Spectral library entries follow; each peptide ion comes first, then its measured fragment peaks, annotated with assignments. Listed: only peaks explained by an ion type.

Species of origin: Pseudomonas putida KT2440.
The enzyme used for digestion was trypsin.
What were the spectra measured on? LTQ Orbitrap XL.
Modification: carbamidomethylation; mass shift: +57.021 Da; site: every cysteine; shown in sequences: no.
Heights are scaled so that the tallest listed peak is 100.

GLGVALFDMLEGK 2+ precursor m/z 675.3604
129.102/84 <y1-H2O+>
143.118/81 <a2+>
171.113/48 <b2+>
204.134/13 <y2+>
228.134/95 <b3+>
333.175/12 <y3+>
577.298/6 <y5+>
692.332/20 <y6+>
839.397/57 <y7+>
952.484/41 <y8+>
1023.515/100 <y9+>
1179.615/11 <y11+>
ID confidence: 0.99

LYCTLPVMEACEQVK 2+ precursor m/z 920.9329
133.043/3 <imm(C(cam))>
136.076/6 <imm(Y)>
249.159/9 <a2+>
262.086/1 <int(CT)>
277.155/13 <b2+>
357.156/6 <int(CTL-H2O)>
375.169/5 <int(CTL)>
437.184/4 <b3+>
520.221/9 <b4-H2O+>
538.235/4 <b4+>
663.314/2 <y5+>
734.346/5 <y6+>
994.423/3 <y8+>
1093.499/3 <y9+>
1190.554/100 <y10+>
1303.626/3 <y11+>
1404.696/3 <y12+>
ID confidence: 0.99

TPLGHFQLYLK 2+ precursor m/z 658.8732
110.072/69 <imm(H)>
120.081/63 <imm(F)>
129.102/100 <y1-H2O+>
130.086/30 <y1-NH3+>
136.075/72 <imm(Y)>
147.112/74 <y1+>
171.113/29 <a2+>
199.108/27 <b2+>
260.197/40 <y2+>
608.348/55 <y10++>
894.477/17 <b8+>
1005.554/35 <y8+>
1057.548/8 <b9+>
ID confidence: 0.99

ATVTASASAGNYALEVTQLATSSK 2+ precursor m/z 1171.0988
422.226/18 <y4+>
493.259/19 <y5+>
606.342/18 <y6+>
835.454/47 <y8+>
934.514/9 <y9+>
940.955/21 <y19-NH3++>
1063.559/31 <y10+>
1176.653/20 <y11+>
1247.671/52 <y12+>
1410.767/20 <y13+>
1524.792/8 <y14+>
1581.801/100 <y15+>
1652.856/39 <y16+>
1739.874/73 <y17+>
1810.918/19 <y18+>
1880.911/52 <y19-NH3+>
1897.961/38 <y19+>
ID confidence: 0.99

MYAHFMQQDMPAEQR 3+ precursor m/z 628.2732
136.075/9 <imm(Y)>
175.118/4 <y1+>
244.091/2 <int(QD)>
267.117/11 <a2+>
300.658/27 <y5++>
303.178/15 <y2+>
432.221/5 <y3+>
503.262/11 <y4+>
600.310/100 <y5+>
650.275/10 <b5+>
731.355/19 <y6+>
781.312/9 <b6+>
846.377/8 <y7+>
909.373/6 <b7+>
1152.453/12 <b9+>
ID confidence: 0.99